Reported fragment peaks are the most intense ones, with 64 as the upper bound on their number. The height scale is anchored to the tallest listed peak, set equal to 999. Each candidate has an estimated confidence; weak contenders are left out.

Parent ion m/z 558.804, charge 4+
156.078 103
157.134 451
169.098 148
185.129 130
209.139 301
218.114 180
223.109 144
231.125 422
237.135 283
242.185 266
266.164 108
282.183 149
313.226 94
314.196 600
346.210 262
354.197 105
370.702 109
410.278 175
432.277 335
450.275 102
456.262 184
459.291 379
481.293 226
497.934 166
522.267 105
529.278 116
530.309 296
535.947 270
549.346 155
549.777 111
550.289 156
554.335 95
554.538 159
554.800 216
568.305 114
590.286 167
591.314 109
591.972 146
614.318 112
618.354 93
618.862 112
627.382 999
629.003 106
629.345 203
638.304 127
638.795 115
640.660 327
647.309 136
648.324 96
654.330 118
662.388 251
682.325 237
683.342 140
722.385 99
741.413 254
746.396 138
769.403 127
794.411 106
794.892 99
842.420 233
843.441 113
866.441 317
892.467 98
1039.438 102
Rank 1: ALKHVSDDMKTHKNPALKAQ
Probability correct: 99%
Mods: none | Formula: C96H162N30O29S | Bonds covered: 12 of 19 | Protein: Adenylyl cyclase-associated protein 1 (CAP1, Q01518) | Taxon: Homo sapiens | Measured neutral mass: 2231.187 Da
Interpreted peaks: a2 at 157.134 | internal PA at 169.098 | b2 at 185.129 | internal HV-CO at 209.139 | y2 at 218.114 | internal HV at 237.135 | internal LK at 242.185 | internal KH at 266.164 | internal PAL at 282.183 | b3 at 313.226 | y6 2+ at 314.196 | y3 at 346.210 | internal PALK at 410.278 | b4-H2O at 432.277 | b4 at 450.275 | y12 3+ at 456.262 | y4 at 459.291 | b13 3+ at 497.934 | b14 3+ at 535.947 | b5 at 549.346 | prec-NH3 4+ at 554.538 | b15 3+ at 568.305 | b16 3+ at 591.972 | y11 2+ at 618.354 | y11 2+ M+1 at 618.862 | y6 at 627.382 | y17 3+ at 640.660 | y7 at 741.413 | b13 2+ at 746.396 | b14-H2O 2+ at 794.411 | b14-NH3 2+ at 794.892 | y15 2+ at 842.420 | b15-NH3 2+ at 843.441 | b8 at 866.441

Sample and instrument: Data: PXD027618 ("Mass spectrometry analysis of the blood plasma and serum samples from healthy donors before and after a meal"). The sample was taken from Homo sapiens. Sample conditions: material: blood serum; clinical group: healthy; extract: endogenous peptides (below 10 kDa ultrafiltrate, C18 desalted). Peptides analyzed as is, no protease digest. Analysis was carried out on Q Exactive HF.